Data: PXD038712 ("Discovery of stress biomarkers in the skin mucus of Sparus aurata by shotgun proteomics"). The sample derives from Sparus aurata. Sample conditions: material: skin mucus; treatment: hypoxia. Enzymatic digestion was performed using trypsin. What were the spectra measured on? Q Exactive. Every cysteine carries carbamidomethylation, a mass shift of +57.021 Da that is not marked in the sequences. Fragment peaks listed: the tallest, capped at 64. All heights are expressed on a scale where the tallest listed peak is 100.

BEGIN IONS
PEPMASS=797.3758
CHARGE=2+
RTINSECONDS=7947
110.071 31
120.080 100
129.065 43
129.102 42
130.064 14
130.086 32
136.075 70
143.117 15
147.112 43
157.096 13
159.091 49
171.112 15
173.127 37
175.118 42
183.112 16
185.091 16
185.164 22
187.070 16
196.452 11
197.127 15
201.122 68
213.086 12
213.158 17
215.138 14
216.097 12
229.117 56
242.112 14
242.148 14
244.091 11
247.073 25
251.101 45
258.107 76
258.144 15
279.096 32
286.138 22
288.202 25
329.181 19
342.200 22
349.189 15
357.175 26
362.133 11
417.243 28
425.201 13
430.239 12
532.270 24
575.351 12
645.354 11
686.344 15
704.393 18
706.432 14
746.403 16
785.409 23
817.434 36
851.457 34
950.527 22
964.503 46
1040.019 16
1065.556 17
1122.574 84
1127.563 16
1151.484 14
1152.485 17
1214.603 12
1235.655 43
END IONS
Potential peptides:
* DYTSYFATIN(+0.98)ELR: 99%
Modifications: deamidation on N10
Monoisotopic mass: 1592.7359 Da
Matched intensity: 30%
Cleavages seen: 11 of 12
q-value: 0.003
Protein: Keratin 99 (LOC115581206, A0A671TU92)
Organism: Sparus aurata
Annotated peaks: 120.080: Imm-F; 136.075: Imm-Y; 175.118: y1; 251.101: a2; 279.096: b2; 288.202: y2; 362.133: b3-H2O; 417.243: y3; 532.270: y4; 645.354: y5; 746.403: y6; 817.434: y7; 964.503: y8; 1127.563: y9; 1214.603: y10